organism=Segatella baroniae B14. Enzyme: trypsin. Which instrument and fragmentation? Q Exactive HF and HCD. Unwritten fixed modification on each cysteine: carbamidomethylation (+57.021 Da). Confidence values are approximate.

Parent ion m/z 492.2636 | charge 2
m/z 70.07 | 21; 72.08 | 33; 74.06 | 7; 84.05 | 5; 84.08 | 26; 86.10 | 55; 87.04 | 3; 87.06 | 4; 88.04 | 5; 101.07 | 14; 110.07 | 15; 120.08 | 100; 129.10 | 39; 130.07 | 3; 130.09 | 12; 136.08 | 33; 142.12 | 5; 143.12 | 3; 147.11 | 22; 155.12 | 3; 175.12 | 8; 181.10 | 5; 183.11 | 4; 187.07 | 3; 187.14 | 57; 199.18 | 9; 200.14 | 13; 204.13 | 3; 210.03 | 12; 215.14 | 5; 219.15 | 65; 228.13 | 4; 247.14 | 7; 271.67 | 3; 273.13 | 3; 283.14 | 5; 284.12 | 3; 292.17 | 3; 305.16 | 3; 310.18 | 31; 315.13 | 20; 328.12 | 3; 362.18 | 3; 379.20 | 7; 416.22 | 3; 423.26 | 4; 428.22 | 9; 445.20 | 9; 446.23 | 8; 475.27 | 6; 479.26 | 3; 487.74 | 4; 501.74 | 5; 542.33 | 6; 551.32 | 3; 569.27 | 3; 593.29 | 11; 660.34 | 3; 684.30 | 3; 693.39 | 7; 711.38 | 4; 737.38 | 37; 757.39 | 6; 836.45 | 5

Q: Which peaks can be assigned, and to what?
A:
120.08: immonium F
219.15: a2
86.10: immonium L/I
129.10: y1-H2O
737.38: y6
72.08: immonium V
136.08: immonium Y
310.18: y2
84.08: immonium K-NH3
147.11: y1
315.13: int GEQ
101.07: immonium Q
130.09: y1-NH3
428.22: int GEQI
247.14: b2
84.05: immonium E-H2O
836.45: y7
423.26: y3
187.07: int GE
292.17: y2-H2O
551.32: y4

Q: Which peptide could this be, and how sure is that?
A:
  FVGEQIYK	99%

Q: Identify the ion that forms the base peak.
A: You are looking at immonium F at m/z 120.08, which corresponds to the immonium ion of phenylalanine.